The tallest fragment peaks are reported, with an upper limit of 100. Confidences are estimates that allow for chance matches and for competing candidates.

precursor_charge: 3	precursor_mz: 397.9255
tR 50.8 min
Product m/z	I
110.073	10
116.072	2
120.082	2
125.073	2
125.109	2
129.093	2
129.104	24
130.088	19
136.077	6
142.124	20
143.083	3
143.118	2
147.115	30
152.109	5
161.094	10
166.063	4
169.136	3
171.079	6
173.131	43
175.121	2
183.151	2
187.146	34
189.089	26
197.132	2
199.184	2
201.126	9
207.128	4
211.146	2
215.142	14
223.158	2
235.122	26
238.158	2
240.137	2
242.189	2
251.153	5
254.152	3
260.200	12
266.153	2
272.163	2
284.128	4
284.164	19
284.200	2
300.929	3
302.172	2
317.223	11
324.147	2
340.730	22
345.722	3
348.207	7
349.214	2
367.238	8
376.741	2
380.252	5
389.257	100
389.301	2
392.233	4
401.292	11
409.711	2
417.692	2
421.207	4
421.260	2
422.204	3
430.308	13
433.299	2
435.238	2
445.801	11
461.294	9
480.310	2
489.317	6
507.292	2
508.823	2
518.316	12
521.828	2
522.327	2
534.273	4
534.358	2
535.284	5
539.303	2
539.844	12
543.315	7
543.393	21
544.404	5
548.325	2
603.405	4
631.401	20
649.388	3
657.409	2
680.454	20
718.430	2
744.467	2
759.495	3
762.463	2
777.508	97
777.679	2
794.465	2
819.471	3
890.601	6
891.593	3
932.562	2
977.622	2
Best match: ITSLPHLIGIK
Probability: 99%
PTMs: none | Chemical formula: C56H98N14O14 | Calculated monoisotopic mass: 1190.7387 Da | Mass error: +13.4 ppm | Explained intensity: 79% | Species: Leuconostoc gelidum | Observed mass: 1190.755 Da | Residues whose order the peaks leave open: none
Peak labels: 147.115 (y1); 260.200 (y2); 317.223 (y3); 430.308 (y4); 543.393 (y5); 680.454 (y6); 340.730 (y6++); 777.508 (y7); 389.257 (y7++); 890.601 (y8); 445.801 (y8++); 977.622 (y9); 489.317 (y9++); 539.844 (y10++); 215.142 (b2); 302.172 (b3); 762.463 (b7); 932.562 (b9); 129.104 (y1-H2O); 130.088 (y1-NH3); 242.189 (y2-H2O); 480.310 (y9-H2O++); 197.132 (b2-H2O); 284.164 (b3-H2O); 187.146 (a2); 161.094 (TS-CO internal); 171.079 (TS-H2O internal); 173.131 (SL-CO internal); 183.151 (LP-CO internal); 189.089 (TS internal); 201.126 (SL internal); 207.128 (PH-CO internal); 211.146 (LP internal); 223.158 (HL-CO internal); 235.122 (PH internal); 251.153 (HL internal); 284.200 (LIG internal); 348.207 (LPH internal); 421.260 (HLIG internal); 435.238 (SLPH internal); 461.294 (LPHL internal); 518.316 (PHLIG internal); 631.401 (PHLIGI internal); 110.073 (imm. H)

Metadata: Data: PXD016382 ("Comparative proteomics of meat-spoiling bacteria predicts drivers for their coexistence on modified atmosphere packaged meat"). Sample details: material: bacterial cells; medium: meat simulation medium; time: exponential growth phase. Protein cleavage by trypsin. Spectra were recorded on Q Exactive HF-X using HCD fragmentation.